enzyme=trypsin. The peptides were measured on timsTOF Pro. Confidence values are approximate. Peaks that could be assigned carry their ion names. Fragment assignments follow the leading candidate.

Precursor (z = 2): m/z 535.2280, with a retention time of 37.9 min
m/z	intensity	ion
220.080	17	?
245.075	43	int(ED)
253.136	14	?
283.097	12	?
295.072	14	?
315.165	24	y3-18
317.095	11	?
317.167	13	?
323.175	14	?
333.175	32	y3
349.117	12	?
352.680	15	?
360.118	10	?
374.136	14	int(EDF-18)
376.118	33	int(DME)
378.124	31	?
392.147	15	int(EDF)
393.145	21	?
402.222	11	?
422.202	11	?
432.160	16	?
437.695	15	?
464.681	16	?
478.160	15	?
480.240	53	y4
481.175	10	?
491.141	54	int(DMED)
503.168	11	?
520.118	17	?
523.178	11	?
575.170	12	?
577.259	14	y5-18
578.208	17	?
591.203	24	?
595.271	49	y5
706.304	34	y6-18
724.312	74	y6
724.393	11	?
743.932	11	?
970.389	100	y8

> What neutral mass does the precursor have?
The value is 1068.441 Da, the product of (m/z − 1.00728) and 2.

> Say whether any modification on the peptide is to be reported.
No.

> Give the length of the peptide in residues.
It has 9 residues.

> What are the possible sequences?
VDMEDFEGK, 0.99

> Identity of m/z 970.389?
Peak at m/z 970.389, assigned y8: the last 8 residues (DMEDFEGK), charge 1+.